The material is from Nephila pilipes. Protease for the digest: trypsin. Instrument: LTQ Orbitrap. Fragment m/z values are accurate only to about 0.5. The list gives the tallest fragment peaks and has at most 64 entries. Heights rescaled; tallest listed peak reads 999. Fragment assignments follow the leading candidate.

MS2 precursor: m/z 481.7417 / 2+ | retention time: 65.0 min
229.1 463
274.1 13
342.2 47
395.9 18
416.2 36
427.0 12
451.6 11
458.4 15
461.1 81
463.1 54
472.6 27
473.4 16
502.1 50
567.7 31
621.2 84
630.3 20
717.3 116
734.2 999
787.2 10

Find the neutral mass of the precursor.
It is 961.469 Da, since (m/z − 1.00728) × 2 gives that value.

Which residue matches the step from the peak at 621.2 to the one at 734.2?
The residue matching the gap of 113.0 is leucine or isoleucine (L/I), residue mass 113.1.

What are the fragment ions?
y2 +PL at 229.1; y3 +I at 342.2; y4 +C[Carbamidomethyl] at 502.1; y5 +Q at 630.3; b4 at 461.1; b5 +C[Carbamidomethyl] at 621.2; b6 +I at 734.2; b6-17 at 717.3; parent-18^2 at 472.6

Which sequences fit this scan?
1. GQFQC[Carbamidomethyl]IPL, 0.99